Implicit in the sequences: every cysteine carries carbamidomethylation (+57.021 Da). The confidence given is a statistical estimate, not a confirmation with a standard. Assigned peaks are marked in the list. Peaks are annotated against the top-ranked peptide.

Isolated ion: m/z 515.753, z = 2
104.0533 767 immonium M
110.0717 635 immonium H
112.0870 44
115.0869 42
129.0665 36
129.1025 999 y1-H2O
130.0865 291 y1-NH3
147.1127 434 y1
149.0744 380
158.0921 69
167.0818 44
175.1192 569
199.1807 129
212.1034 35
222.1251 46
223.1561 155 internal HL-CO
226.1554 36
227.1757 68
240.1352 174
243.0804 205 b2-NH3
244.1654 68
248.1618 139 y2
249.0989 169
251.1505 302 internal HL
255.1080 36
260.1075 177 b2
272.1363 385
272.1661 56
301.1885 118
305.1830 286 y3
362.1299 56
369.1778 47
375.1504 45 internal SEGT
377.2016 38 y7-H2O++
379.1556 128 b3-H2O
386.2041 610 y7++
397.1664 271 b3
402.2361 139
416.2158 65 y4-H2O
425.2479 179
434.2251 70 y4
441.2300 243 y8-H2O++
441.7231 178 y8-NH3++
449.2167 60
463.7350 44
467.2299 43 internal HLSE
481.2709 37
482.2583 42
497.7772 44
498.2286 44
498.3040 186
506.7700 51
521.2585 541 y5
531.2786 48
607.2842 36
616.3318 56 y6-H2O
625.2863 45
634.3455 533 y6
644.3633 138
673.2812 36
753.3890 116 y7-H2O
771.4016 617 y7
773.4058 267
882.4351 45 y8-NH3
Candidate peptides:
1. MQHLSEGTK (99%)
Modified residues: none
Formula: C42H71N13O15S
Matched intensity: 67%
Protein: Acyl-CoA-binding domain-containing protein 5 (ACBD5, Q5T8D3)
Location: 414-422
Taxon: Homo sapiens
Precursor neutral mass: 1029.491 Da

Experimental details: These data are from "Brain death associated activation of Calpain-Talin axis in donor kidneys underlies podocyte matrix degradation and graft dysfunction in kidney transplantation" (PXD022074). Sampled organism(s): Homo sapiens. Sample details: run type: fraction series; material: kidney cortex biopsy, pooled; fraction: gel slice 12. The protease here was trypsin. Instrument = Q Exactive HF.